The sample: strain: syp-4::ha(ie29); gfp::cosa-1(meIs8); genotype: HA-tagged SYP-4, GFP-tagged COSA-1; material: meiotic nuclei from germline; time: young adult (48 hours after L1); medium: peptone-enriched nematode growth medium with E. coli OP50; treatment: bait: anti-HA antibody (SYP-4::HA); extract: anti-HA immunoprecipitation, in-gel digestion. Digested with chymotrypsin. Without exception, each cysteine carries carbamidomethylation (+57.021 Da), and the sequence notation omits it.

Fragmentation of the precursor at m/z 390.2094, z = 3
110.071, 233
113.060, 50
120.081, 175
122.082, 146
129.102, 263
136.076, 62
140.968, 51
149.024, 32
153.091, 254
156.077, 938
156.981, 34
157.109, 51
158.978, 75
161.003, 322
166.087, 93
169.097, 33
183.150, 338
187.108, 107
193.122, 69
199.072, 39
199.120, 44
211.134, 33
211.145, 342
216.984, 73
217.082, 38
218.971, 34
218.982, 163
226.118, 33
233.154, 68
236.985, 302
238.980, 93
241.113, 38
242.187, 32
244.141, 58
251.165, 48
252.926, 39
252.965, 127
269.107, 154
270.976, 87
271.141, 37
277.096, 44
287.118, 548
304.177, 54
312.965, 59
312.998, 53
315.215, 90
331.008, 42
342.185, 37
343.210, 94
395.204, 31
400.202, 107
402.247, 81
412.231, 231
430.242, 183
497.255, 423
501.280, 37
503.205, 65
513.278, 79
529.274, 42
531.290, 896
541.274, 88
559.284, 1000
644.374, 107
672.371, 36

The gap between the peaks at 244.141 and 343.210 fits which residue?
With a residue mass of 99.068, valine (V) matches the gap of 99.069.

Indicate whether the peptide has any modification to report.
No.

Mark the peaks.
156.077: y1, 287.118: y2, 400.202: y3, 497.255: y4, 244.141: b2, 343.210: b3, 430.242: b4, 559.284: b5, 672.371: b6, 269.107: y2-H2O, 412.231: b4-H2O, 541.274: b5-H2O, 271.141: b5-H2O 2+, 315.215: a3, 402.247: a4, 531.290: a5, 644.374: a6, 169.097: SV-H2O internal, 183.150: LP-CO internal, 187.108: SV internal, 199.072: SE-H2O internal, 211.145: LP internal, 217.082: SE internal, 342.185: PIM internal, 110.071: immonium H

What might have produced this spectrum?
RSVSELPIMH [high]

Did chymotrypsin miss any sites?
No, none.

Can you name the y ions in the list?
y1, y2, y3 and y4.

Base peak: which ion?
The signal at m/z 559.284 corresponds to b5, namely the first 5 residues (RSVSE), charge 1+.